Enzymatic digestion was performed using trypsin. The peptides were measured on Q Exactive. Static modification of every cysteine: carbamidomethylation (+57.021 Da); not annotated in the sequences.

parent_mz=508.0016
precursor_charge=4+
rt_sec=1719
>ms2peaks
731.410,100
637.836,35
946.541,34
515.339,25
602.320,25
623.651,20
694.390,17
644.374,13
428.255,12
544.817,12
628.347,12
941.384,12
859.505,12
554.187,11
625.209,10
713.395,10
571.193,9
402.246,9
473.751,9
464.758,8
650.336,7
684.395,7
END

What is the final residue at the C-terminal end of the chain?
Arginine (R).

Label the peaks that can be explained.
402.246: y3+
515.339: y4+
644.374: y5+
731.410: y6+
859.505: y7+
946.541: y8+
544.817: y10++
602.320: y11++
637.836: y12++
694.390: y13++
623.651: y18+++
571.193: b5+
941.384: b9+
713.395: y6-H2O+
464.758: y8-H2O++

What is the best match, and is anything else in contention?
CSDAHAIADAASKSEINLR
Probability correct: 99%

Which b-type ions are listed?
b5 and b9.

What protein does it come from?
Glycine dehydrogenase (decarboxylating) 1, mitochondrial (GLDP1, Q94B78), residues 463 to 481 (shared; other genes: 2).